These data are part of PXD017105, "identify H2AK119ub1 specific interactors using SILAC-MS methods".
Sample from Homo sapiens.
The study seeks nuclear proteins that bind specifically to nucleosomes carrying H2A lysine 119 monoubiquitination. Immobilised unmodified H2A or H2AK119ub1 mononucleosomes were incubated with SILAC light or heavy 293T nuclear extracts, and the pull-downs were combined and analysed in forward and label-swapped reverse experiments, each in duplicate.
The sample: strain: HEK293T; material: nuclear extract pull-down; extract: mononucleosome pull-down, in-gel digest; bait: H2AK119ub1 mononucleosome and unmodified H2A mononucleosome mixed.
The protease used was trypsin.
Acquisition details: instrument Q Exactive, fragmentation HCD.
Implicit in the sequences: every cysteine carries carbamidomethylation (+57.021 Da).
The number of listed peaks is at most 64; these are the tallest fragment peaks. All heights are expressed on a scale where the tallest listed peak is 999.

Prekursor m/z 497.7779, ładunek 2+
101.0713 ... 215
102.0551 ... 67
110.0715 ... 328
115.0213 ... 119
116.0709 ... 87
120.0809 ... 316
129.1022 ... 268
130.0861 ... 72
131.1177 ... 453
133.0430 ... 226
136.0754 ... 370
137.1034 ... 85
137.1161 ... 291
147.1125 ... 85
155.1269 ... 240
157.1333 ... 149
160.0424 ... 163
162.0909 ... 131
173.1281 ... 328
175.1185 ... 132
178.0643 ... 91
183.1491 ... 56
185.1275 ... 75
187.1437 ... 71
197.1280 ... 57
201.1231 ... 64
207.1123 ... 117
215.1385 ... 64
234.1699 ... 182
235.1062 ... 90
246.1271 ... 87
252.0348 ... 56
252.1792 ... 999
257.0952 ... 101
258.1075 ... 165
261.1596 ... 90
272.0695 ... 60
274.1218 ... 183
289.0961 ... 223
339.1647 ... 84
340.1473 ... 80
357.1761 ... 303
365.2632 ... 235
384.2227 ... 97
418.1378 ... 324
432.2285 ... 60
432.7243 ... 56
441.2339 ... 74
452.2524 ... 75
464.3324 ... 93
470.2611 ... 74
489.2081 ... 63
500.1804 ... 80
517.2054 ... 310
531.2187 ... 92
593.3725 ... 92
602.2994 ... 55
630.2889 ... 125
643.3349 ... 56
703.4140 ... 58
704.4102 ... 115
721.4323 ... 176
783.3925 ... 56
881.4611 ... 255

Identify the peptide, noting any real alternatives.
#1 ICQEVLPK[Label:13C(6)15N(2)] (99%)

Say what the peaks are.
immonium Q: 101.0713
immonium E: 102.0551
immonium C(cam): 133.0430
y1-H2O: 137.1161
y1: 155.1269
y2-H2O: 234.1699
a2: 246.1271
y2: 252.1792
b2: 274.1218
internal-QEV-H2O: 339.1647
internal-QEV: 357.1761
y3: 365.2632
internal-CQE: 418.1378
y7-H2O^2: 432.2285
y7-NH3^2: 432.7243
y7^2: 441.2339
y4: 464.3324
internal-QEVL: 470.2611
internal-CQEV: 517.2054
b4: 531.2187
y5: 593.3725
a5: 602.2994
b5: 630.2889
y6-H2O: 703.4140
y6-NH3: 704.4102
y6: 721.4323
y7: 881.4611

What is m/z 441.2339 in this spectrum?
The peak at m/z 441.2339 is assigned to y7^2, which represents the last 7 residues (CQEVLPK), charge 2+.

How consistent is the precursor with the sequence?
Error +0.4 ppm vs. calculated m/z 497.7777.